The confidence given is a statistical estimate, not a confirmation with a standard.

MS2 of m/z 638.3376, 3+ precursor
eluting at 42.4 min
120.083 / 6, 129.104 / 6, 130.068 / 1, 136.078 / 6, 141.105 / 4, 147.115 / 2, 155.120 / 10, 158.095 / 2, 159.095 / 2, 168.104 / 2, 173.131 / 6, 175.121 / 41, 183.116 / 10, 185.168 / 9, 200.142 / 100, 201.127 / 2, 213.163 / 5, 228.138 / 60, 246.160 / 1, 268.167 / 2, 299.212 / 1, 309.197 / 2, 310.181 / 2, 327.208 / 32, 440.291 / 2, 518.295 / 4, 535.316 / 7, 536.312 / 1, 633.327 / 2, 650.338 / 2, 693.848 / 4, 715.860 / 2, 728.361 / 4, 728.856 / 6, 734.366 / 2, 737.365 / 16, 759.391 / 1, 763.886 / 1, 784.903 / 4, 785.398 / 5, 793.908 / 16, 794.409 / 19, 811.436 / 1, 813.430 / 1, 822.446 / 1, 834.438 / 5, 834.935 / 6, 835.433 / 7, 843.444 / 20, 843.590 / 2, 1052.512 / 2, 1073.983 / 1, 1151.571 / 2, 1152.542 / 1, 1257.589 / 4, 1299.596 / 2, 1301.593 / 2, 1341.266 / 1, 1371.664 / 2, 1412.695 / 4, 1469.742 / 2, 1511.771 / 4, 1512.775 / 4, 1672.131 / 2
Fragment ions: 120.083 [F immonium]; 158.095 [y1-NH3]; 173.131 [internal LS-CO]; 175.121 [y1]; 183.116 [internal LS-H2O]; 185.168 [internal IV-CO]; 200.142 [a2]; 201.127 [internal LS]; 213.163 [internal IV]; 228.138 [b2]; 299.212 [a3]; 309.197 [b3-H2O]; 310.181 [b3-NH3]; 327.208 [b3]; 440.291 [b4]; 518.295 [y4-NH3]; 535.316 [y4]; 693.848 [y12²⁺]; 728.361 [y13-H2O²⁺]; 728.856 [y13-NH3²⁺]; 737.365 [y13²⁺]; 784.903 [y14-H2O²⁺]; 785.398 [y14-NH3²⁺]; 793.908 [y14²⁺]; 794.409 [y14²⁺ 13C]; 811.436 [b9-H2O]; 834.438 [y15-H2O²⁺]; 834.935 [y15-NH3²⁺]; 835.433 [y15-NH3²⁺ 13C]; 843.444 [y15²⁺]
Best hit: NIVLSGGSTMFRDFGRR [0.90]
Modifications: none; Molecular formula: C82H133N27O24S; Theoretical neutral mass: 1911.9737 Da; Mass error: +9.0 ppm; Precursor neutral mass: 1911.991 Da; Residues whose order the peaks leave open: N1-I2, G6-D13, F14-R16

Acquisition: The sample is from Homo sapiens. Cleavage enzyme: trypsin. Fragmentation by HCD.